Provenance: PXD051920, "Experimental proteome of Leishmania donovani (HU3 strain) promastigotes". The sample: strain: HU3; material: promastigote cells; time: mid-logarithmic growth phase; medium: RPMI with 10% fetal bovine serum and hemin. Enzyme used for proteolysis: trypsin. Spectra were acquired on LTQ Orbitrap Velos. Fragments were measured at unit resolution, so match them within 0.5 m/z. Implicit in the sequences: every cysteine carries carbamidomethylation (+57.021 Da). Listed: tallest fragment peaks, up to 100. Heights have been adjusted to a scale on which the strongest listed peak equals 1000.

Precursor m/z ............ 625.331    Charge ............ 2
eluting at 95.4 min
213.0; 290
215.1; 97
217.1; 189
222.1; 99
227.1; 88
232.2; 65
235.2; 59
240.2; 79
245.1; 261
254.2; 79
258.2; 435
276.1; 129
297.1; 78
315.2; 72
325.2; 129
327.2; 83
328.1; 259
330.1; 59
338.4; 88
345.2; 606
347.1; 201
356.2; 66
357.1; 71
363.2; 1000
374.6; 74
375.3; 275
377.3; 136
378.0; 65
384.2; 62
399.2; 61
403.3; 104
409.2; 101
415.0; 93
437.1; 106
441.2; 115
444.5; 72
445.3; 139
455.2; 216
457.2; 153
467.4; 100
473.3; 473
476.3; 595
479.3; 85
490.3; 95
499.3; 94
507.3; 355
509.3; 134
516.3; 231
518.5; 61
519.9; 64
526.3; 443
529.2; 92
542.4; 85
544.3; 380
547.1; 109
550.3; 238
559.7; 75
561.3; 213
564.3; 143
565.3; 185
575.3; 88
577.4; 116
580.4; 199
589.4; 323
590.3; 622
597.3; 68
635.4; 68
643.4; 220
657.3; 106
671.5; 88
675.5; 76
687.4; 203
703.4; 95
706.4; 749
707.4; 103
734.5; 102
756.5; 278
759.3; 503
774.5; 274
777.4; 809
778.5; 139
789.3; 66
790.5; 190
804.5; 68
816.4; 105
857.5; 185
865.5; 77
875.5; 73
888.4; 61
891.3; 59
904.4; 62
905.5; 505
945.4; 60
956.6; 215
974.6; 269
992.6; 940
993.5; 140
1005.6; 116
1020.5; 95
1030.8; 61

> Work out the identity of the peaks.
  276.1 y2 +EK
  375.3 y3 +V
  476.3 y4 +T
  706.4 y6 +VM
  777.4 y7 +A
  905.5 y8 +Q
  992.6 y9 +S
  258.2 b3 +SAV
  345.2 b4 +S
  473.3 b5 +Q
  544.3 b6 +A
  643.4 b7 +V
  774.5 b8 +M
  875.5 b9 +T
  589.4 y5-H2O
  888.4 y8-NH3
  240.2 b3-H2O
  327.2 b4-H2O
  455.2 b5-H2O
  526.3 b6-H2O
  756.5 b8-H2O
  857.5 b9-H2O
  956.6 b10-H2O
  445.3 a5
  707.4 y6 iso1
  778.5 y7 iso1
  993.5 y9 iso1

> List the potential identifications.
1. SAVSQAVMTVEK (99%)

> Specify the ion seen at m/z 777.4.
At m/z 777.4: y7, corresponding to the last 7 residues (AVMTVEK), charge 1+.

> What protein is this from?
GRAM domain containing protein, putative (CGC21_2565, A0A3S5H589), residues 75 to 86; number of other genes with the same peptide: 1.

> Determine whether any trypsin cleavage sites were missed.
Count: 0.